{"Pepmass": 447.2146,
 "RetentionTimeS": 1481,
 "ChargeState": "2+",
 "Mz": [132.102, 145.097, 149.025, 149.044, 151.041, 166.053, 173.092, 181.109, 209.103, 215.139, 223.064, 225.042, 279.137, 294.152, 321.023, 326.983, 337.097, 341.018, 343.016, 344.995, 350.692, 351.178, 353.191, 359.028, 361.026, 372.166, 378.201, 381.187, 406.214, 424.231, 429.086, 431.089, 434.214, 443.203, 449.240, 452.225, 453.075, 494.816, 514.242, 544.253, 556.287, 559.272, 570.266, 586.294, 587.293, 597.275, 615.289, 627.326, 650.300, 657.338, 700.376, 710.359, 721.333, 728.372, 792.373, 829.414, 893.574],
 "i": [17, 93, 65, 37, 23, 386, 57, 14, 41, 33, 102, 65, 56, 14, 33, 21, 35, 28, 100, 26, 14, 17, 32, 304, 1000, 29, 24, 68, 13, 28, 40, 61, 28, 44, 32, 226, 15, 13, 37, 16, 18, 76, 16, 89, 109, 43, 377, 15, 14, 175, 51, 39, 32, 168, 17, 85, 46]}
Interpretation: TAAHAYIM(ox)
Assignment confidence: confident
Next best: nothing close
Chemical formula: C39H60N10O12S
Monoisotopic mass: 892.4113 Da
Explained intensity: 49%
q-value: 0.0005
Residues the ladder does not order: none
Matched peaks: 145.097 (a2), 166.053 (y1), 173.092 (b2), 215.139 (y2-CH4SO), 279.137 (y2), 351.178 (internal-AAHA), 353.191 (a4), 372.166 (internal-HAY), 378.201 (y3-CH4SO), 381.187 (b4), 424.231 (a5), 434.214 (b5-H2O), 443.203 (internal-AHAY), 449.240 (y4-CH4SO), 452.225 (b5), 586.294 (y5-CH4SO), 587.293 (a6), 597.275 (b6-H2O), 615.289 (b6), 650.300 (y5), 657.338 (y6-CH4SO), 700.376 (a7), 710.359 (b7-H2O), 721.333 (y6), 728.372 (b7), 792.373 (y7)

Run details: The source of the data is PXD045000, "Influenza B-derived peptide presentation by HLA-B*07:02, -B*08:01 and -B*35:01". Biological source: Homo sapiens. The samples were not digested with a protease. Instrument = Q Exactive.